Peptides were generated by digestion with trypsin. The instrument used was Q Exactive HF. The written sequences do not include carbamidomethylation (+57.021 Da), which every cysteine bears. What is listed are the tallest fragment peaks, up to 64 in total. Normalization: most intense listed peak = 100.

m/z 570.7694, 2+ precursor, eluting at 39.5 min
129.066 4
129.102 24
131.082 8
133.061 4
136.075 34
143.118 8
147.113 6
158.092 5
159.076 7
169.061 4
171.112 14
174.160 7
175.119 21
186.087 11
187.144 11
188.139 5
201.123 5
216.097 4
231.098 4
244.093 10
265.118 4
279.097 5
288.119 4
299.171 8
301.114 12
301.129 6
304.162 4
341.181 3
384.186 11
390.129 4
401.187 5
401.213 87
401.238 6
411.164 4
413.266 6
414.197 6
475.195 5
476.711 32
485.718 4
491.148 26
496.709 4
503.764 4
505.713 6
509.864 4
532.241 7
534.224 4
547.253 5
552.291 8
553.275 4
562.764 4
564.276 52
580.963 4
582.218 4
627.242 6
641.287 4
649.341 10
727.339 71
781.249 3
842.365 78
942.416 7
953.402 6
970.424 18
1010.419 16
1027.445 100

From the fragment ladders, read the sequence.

Given a precursor m/z of 570.7694 and a charge of 2+, the neutral mass equals 1139.524 Da.

y series, C-terminal end first, starting from the mass of water plus a proton (19.018):
y1 175.119: +156.101 = R
y2 304.162: +129.043 = E
y3 401.213: +97.051 = P
y4 564.276: +163.063 = Y
y5 727.339: +163.063 = Y
y6 842.365: +115.026 = D
y7 970.424: +128.059 = Q
y8 1027.445: +57.021 = G
The gap from the last y ion to the whole peptide (MH+) is 113.09, which corresponds to L/I

b series | from N-terminus | start H+ (1.007):
b2 171.112: +170.105 = possibly A + V, or G + L/I (order not shown)
b3 299.171: +128.059 = Q
b4 414.197: +115.026 = D

The match is IGQDYYPER (calculated mass 1139.525 Da). The masses do not tell L from I, so that choice is not read from the ladders.

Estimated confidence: 99%
Annotated peaks:
immonium Y: 136.075
a2: 143.118
y1-17: 158.092
b2: 171.112
y1: 175.119
int. GQ: 186.087
int. QD-28: 216.097
int. QD: 244.093
int. DY: 279.097
b3: 299.171
int. GQD: 301.114
y2: 304.162
y3-17: 384.186
y3: 401.213
b4: 414.197
y7-18^2: 476.711
y7^2: 485.718
y8-17^2: 505.713
y4-17: 547.253
y4: 564.276
y5: 727.339
y6: 842.365
y7-17: 953.402
y7: 970.424
y8-17: 1010.419
y8: 1027.445